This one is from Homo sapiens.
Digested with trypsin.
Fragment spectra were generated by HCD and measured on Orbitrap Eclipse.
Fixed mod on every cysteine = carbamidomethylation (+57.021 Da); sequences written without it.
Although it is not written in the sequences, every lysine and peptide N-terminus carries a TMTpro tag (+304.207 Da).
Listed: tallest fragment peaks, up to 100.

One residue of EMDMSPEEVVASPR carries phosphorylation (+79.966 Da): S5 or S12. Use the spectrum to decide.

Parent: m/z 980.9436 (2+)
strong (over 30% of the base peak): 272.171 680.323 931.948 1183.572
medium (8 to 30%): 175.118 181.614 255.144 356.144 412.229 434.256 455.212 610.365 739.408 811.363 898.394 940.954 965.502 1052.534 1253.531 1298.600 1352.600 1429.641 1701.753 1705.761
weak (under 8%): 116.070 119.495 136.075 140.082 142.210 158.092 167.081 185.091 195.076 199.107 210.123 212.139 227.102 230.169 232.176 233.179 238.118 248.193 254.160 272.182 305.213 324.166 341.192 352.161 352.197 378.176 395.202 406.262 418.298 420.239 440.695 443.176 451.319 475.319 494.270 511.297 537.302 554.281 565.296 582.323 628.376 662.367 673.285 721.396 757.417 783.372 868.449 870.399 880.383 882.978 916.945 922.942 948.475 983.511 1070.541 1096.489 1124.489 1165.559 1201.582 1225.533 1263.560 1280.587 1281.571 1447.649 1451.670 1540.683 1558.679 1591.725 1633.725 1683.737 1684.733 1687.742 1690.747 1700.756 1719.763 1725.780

The site is S12, and the peptide is written EMDMSPEEVVAS(+79.97)PR. The modification must be on S12, not on S5, to fit b5 at 898.394, b8 at 1253.531 and b9 at 1352.600.

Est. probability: 0.99
What each peak is:
- y1-NH3, 158.092
- int SP-H2O, 167.081
- y1, 175.118
- int SP, 185.091
- int PE-CO, 199.107
- int PE, 227.102
- y2-H2O, 254.160
- y2-NH3, 255.144
- y2, 272.171
- tag ion, 305.213
- y3-H3PO4, 341.192
- int PEE, 356.144
- a1, 406.262
- y4-H3PO4, 412.229
- b1, 434.256
- int SPEE, 443.176
- int PEEV, 455.212
- y5-H3PO4, 511.297
- a2, 537.302
- int PEEVV, 554.281
- b2, 565.296
- y6-H3PO4, 610.365
- b3, 680.323
- y7-H3PO4, 739.408
- a4, 783.372
- b4, 811.363
- y8-H3PO4, 868.449
- a5, 870.399
- b5-H2O, 880.383
- b5, 898.394
- precursor-H3PO4 2+, 931.948
- y9-H3PO4, 965.502
- y10-H3PO4, 1052.534
- a7, 1096.489
- b7, 1124.489
- y11-H3PO4, 1183.572
- a8, 1225.533
- b8, 1253.531
- y12-H3PO4, 1298.600
- b9, 1352.600
- y13-H3PO4, 1429.641
- b10, 1451.670
- b12-H3PO4, 1591.725